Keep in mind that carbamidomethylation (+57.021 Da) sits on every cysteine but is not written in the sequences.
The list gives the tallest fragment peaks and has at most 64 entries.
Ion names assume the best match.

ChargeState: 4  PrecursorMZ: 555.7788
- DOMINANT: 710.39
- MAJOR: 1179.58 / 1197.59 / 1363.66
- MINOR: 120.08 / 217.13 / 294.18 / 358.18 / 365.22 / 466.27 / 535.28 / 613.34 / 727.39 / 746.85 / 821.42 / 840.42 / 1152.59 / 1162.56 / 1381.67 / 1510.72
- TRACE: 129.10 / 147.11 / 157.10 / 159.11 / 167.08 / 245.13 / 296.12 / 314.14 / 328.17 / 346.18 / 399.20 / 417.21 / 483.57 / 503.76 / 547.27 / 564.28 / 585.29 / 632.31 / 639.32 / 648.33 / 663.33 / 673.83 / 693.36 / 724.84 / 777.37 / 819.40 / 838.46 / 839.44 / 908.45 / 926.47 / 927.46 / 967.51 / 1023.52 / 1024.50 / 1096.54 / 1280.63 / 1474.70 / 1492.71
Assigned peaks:
mz,ion
120.08,F immonium
129.10,y1-H2O
147.11,y1
217.13,int PF-CO
245.13,int PF
294.18,y2
296.12,int PSE-H2O
314.14,int PSE
328.17,int PFT-H2O
346.18,int PFT
358.18,b3
365.22,y3
417.21,int PFTA
466.27,y4
564.28,int PFTAF
613.34,y5
639.32,b6
693.36,y6-NH3
710.39,y6
746.85,b14-H2O^2+
821.42,b8-NH3
838.46,b8
839.44,y7
908.45,y8-H2O
926.47,y8
1023.52,y9
1096.54,b10
1179.58,b11-H2O
1197.59,b11
1363.66,b13-H2O
1381.67,b13
1492.71,b14-H2O
1510.72,b14
Interpretation: NSRPPSAKEETPSEPFTAFK (confidence 0.99)
Modifications: none | Formula: C98H150N26O33 | Mass error: +0.1 ppm | Bonds covered: 13 of 19 | Residues the ladder does not order: N1-R3, P4-S6, A7-K8

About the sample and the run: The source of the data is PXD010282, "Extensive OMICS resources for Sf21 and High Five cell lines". The study covers Spodoptera frugiperda and Trichoplusia ni. Recorded for this sample: strain: High Five; material: cells; extract: tryptic peptides, high pH reversed-phase prefractionated; method: MaxQuant Andromeda peak list, HCD FTMS. Proteins were cut into peptides with trypsin. Processing: isotope clusters collapsed and converted to charge 1; other peaks left as measured.